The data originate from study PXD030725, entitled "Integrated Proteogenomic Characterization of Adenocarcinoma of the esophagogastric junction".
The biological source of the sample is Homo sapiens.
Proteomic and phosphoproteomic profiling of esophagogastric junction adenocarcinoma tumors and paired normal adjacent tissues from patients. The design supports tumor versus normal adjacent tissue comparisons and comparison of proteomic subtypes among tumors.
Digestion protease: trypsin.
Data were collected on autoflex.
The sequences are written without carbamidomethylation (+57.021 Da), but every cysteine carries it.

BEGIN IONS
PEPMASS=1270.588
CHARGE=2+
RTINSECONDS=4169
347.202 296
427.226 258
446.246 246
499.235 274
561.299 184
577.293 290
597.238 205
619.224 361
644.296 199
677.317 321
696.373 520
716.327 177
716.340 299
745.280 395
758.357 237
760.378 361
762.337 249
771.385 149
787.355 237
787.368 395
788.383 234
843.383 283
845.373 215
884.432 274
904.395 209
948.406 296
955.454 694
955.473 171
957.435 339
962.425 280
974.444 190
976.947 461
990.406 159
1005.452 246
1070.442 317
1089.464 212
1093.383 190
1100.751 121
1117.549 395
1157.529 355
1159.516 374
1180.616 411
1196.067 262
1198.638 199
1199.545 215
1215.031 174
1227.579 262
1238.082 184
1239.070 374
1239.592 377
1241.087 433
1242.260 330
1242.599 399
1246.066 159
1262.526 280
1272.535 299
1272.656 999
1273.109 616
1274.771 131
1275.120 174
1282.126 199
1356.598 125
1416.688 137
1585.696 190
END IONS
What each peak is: y4+ = 597.238, b7+ = 716.340, b8+ = 787.368, y6+ = 843.383, b9+ = 884.432, y16-NH3++ = 904.395, b10+ = 955.473, y17++ = 976.947, y7+ = 990.406, y18++ = 1005.452, y8-NH3+ = 1070.442, y13+ = 1585.696
First choice: LSCIGGQAPAPVCAAPM[Oxidation]VFFDCR (0.90)
Modifications: oxidation on M17; Chemical formula: C109H170N30O32S4; Intensity explained: 17%; Protein match: Mucin-5AC (MUC5AC, P98088); Position in protein: 790-812; Species: Homo sapiens; Measured neutral mass: 2539.161 Da; Order not fixed by the main ion series: L1-G5, P11-P16, V18-F19, F20-R23